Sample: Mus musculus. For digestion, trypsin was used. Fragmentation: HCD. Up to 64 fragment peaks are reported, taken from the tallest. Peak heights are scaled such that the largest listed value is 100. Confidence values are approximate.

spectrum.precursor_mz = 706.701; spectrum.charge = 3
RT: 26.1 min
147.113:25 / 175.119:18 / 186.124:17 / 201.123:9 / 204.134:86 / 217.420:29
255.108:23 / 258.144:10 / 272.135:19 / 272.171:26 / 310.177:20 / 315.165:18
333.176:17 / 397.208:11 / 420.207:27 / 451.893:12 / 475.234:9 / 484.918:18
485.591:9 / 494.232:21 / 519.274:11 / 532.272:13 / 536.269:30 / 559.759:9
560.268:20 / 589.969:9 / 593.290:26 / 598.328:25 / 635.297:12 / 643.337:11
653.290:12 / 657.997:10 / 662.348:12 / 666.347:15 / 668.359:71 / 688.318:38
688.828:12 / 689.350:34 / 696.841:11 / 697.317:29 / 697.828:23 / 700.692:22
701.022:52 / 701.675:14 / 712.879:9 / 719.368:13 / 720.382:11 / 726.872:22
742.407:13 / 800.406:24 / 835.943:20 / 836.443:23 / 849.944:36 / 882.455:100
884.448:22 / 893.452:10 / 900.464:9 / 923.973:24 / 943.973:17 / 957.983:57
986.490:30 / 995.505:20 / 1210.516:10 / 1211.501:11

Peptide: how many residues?
A total of 19 residues.

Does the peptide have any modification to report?
No.

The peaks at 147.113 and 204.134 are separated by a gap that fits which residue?
For a gap of 57.021, the match is glycine (G), with residue mass 57.021.

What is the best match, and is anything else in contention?
DRPHEGTRPVHAVFVSEGK
ID confidence: 99%

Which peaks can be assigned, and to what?
y1+ = 147.113 | y2+ = 204.134 | y3+ = 333.176 | y4+ = 420.207 | y5+ = 519.274 | y6+ = 666.347 | y8+ = 836.443 | y14++ = 742.407 | y17++ = 923.973 | y18+++ = 668.359 | b2+ = 272.135 | b5+ = 635.297 | b8++ = 475.234 | b13++ = 726.872 | b14++ = 800.406 | b15++ = 849.944 | b16++ = 893.452 | b17++ = 957.983 | b18++ = 986.490 | y2-H2O+ = 186.124 | y3-H2O+ = 315.165 | b2-NH3+ = 255.108 | b16-H2O++ = 884.448 | p-H2O+++ = 700.692 | p-NH3+++ = 701.022